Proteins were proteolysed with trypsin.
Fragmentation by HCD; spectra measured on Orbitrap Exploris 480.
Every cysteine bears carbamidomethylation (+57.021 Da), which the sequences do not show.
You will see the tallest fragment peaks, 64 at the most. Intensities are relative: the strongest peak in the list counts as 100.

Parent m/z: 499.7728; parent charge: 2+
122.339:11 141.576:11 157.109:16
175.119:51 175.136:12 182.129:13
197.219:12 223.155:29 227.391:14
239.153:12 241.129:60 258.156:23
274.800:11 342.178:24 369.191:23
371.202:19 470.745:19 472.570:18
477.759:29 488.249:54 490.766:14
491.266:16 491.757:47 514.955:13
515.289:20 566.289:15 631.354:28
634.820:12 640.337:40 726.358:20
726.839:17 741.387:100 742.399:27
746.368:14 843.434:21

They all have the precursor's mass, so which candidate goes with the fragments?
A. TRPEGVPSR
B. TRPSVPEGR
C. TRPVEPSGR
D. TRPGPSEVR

Choice A, TRPEGVPSR. Compare the matched b and y ions: 6 for A, 4 for B, 4 for C and 4 for D.

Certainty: very likely
Marked peaks: 175.119 -> y1, 515.289 -> y5, 741.387 -> y7, 371.202 -> y7++, 258.156 -> b2, 640.337 -> b6, 157.109 -> y1-H2O, 342.178 -> y3-NH3, 241.129 -> b2-NH3, 490.766 -> precursor-H2O++, 491.266 -> precursor-NH3++